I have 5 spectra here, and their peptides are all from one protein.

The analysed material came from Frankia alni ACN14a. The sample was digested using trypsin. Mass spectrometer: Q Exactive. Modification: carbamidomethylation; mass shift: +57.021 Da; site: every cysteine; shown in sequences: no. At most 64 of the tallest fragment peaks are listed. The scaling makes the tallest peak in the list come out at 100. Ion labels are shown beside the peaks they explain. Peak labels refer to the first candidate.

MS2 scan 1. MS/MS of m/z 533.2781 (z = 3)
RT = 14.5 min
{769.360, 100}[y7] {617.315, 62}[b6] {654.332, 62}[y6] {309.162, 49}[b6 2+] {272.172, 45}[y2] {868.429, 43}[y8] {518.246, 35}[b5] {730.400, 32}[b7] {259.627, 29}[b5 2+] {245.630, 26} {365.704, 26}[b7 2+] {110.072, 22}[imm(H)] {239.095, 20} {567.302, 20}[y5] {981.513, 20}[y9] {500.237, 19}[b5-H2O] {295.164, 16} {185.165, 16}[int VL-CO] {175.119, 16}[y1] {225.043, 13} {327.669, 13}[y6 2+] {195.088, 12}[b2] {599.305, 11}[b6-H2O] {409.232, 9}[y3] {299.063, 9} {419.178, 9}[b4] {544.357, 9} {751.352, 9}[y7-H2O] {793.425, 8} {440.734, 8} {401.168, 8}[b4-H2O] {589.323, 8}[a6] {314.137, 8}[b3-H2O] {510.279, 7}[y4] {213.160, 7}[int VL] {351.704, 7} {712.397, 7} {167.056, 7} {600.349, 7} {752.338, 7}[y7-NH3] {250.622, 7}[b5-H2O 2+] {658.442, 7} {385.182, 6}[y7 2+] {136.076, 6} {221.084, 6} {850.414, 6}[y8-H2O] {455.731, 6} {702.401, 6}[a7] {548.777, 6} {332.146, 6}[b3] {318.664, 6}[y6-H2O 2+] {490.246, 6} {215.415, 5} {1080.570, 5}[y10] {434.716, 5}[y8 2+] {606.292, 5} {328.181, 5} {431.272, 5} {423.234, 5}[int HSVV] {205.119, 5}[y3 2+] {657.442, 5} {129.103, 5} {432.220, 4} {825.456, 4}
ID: HGHSVVLVDSGTHPR - high

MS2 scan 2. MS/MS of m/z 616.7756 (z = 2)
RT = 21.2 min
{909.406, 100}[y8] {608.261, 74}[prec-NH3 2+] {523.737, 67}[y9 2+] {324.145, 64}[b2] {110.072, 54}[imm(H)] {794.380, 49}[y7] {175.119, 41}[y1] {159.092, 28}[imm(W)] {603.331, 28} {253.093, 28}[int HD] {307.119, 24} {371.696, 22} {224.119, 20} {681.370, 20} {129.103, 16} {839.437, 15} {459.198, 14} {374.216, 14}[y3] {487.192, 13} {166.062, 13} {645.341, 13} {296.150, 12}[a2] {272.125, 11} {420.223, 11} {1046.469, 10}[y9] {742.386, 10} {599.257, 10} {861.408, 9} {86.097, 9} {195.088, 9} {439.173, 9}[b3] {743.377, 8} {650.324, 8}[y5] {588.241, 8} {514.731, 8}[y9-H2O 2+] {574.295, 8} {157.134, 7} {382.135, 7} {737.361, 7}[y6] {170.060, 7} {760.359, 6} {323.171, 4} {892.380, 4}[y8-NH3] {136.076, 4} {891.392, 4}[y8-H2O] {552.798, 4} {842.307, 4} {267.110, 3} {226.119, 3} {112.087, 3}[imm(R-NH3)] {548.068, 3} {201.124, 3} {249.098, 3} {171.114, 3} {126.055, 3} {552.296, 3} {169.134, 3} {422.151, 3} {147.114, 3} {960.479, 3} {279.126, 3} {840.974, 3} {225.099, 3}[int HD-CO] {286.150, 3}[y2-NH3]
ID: WHDGSFEAQR - high

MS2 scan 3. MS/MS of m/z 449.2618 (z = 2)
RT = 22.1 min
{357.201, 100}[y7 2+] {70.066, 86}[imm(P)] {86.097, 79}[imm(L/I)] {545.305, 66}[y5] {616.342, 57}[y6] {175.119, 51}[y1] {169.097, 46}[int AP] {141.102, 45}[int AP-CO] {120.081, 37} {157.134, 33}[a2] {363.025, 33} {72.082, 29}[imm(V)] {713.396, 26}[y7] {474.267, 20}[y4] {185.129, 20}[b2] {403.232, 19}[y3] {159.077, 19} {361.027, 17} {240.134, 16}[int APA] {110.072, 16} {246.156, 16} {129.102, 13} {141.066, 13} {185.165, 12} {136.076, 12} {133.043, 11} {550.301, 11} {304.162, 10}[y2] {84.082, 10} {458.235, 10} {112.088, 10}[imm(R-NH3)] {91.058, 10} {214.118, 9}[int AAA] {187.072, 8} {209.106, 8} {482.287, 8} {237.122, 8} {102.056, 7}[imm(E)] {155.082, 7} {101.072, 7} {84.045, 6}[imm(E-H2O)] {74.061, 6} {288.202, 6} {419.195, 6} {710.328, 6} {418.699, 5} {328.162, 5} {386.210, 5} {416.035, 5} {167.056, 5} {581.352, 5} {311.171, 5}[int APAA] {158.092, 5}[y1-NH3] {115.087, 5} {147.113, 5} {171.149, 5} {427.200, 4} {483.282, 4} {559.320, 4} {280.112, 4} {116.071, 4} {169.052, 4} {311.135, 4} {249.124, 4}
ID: LAPAAAVER - high

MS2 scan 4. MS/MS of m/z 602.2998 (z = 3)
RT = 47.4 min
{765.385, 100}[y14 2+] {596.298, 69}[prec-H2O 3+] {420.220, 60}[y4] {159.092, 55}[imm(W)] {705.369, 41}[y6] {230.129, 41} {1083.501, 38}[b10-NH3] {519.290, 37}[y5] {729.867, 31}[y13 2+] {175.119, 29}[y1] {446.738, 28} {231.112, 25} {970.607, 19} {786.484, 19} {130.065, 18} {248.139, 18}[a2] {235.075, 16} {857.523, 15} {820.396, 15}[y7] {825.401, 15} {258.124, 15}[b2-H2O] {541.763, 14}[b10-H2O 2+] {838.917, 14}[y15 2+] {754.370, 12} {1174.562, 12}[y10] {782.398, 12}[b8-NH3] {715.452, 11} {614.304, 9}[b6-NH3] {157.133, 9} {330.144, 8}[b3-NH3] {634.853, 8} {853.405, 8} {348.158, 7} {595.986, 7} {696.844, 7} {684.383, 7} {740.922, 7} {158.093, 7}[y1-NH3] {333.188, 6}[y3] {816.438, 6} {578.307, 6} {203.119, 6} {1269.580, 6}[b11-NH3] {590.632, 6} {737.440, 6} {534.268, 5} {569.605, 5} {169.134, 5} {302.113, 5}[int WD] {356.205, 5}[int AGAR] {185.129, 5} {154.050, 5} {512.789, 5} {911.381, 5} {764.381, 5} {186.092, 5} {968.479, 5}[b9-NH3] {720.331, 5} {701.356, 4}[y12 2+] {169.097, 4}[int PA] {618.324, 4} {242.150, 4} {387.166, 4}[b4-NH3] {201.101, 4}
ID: QFAGARPAWDWVSTGR - high

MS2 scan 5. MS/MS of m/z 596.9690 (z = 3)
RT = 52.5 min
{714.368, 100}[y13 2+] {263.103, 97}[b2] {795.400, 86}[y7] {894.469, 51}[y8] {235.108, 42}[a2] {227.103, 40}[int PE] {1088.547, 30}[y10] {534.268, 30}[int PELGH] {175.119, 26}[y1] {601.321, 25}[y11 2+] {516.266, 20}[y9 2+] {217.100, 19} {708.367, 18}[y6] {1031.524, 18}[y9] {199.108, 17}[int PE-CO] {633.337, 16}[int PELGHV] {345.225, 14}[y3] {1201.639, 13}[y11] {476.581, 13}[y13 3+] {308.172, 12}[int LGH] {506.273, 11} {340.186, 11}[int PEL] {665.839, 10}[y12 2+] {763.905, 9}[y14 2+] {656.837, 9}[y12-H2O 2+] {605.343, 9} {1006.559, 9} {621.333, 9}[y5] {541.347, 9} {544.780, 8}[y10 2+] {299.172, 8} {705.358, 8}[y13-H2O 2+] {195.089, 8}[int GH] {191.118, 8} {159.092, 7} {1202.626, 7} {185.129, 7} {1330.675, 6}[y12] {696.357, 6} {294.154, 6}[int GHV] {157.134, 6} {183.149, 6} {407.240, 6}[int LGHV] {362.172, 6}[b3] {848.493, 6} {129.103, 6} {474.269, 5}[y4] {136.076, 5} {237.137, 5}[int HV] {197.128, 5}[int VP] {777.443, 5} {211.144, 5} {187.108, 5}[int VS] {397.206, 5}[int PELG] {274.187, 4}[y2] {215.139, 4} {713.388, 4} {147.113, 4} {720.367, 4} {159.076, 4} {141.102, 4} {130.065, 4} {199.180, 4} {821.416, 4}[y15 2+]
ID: FDVPELGHVSSFEAVR - high

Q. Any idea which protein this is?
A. Halogenase (FRAAL0926, Q0RS73).

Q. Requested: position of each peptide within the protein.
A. HGHSVVLVDSGTHPR (27-41), FDVPELGHVSSFEAVR (63-78), QFAGARPAWDWVSTGR (293-308), LAPAAAVER (470-478), WHDGSFEAQR (502-511).

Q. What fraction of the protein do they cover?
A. 12% (66 of 549 residues).